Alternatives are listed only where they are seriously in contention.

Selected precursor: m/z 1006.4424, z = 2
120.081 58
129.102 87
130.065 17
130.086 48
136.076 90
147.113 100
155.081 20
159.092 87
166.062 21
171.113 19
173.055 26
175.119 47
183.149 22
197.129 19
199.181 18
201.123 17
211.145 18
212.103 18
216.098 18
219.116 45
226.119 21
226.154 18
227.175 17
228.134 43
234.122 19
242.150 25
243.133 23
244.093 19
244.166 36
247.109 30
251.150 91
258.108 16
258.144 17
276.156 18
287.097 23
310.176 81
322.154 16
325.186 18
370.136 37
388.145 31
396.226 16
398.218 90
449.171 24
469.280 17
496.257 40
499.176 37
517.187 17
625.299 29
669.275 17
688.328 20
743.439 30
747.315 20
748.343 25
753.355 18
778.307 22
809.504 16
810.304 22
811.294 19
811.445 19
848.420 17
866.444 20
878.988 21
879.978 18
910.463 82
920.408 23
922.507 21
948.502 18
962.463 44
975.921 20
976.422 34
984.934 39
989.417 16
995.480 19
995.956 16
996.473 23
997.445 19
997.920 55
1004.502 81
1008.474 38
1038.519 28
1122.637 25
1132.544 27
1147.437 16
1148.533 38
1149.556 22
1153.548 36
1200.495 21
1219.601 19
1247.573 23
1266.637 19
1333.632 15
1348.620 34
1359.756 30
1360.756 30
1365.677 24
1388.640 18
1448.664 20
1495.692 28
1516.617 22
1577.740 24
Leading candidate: (+43.01)-ENTEFTDHELQEWYK
Conf.: fairly high
Modified residues: carbamylation on the N-terminus
Monoisotopic mass: 2010.8596 Da
Protein match: Hippocalcin-like protein 1 (HPCAL1, P37235)
Protein positions: 18-32
Residues whose order the peaks leave open: none
Fragment assignments: [(120.08, "imm F"), (129.10, "y1-H2O"), (130.09, "y1-NH3"), (136.08, "imm Y"), (147.11, "y1"), (159.09, "imm W"), (173.06, "b1"), (287.10, "b2"), (310.18, "y2"), (370.14, "b3-H2O"), (388.15, "b3"), (496.26, "y3"), (499.18, "b4-H2O"), (517.19, "b4"), (625.30, "y4"), (748.34, "y11^2"), (753.36, "y5"), (848.42, "y6-H2O"), (866.44, "y6"), (920.41, "y14^2"), (995.48, "y7"), (997.45, "p-H2O^2"), (997.92, "p-NH3^2"), (1132.54, "y8"), (1247.57, "y9"), (1348.62, "y10"), (1495.69, "y11"), (1516.62, "b12")]

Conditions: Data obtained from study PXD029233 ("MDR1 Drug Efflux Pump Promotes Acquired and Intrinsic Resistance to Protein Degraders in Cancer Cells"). The biological material was derived from Homo sapiens. The sample: strain: SUM159; material: cancer cells; resistance: MZ1-resistant; extract: total proteome. The digest was prepared with trypsin. Method used for fragmentation: HCD.